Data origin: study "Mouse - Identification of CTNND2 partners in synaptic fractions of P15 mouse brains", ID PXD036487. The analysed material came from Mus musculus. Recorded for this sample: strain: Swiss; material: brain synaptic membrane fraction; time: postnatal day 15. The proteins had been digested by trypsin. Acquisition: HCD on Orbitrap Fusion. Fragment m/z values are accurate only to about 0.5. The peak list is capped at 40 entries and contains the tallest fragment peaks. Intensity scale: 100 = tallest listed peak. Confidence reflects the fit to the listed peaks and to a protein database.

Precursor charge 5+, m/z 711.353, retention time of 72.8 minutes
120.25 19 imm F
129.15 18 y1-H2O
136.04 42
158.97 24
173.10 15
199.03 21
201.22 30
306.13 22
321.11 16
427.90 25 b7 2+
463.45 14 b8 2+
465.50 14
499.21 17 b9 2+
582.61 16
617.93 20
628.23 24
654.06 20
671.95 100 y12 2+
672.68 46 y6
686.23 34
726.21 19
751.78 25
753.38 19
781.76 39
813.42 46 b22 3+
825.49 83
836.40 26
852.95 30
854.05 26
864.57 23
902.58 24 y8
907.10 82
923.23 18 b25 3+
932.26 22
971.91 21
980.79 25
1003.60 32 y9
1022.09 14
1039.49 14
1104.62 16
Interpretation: IIRDLQDAATELSHEFKEGGEPITDDSTSLHK
ID confidence: 0.90
Modifications: none | Formula: C152H242N42O56 | Monoisotopic mass: 3551.7380 Da | Explained intensity: 31% | Backbone bonds with an ion: 9 of 31 | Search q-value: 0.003 | Taxon: Mus musculus | Neutral mass: 3551.729 Da | Residues whose order the peaks leave open: I1-D7, T10-G20, E21-P22, S27-K32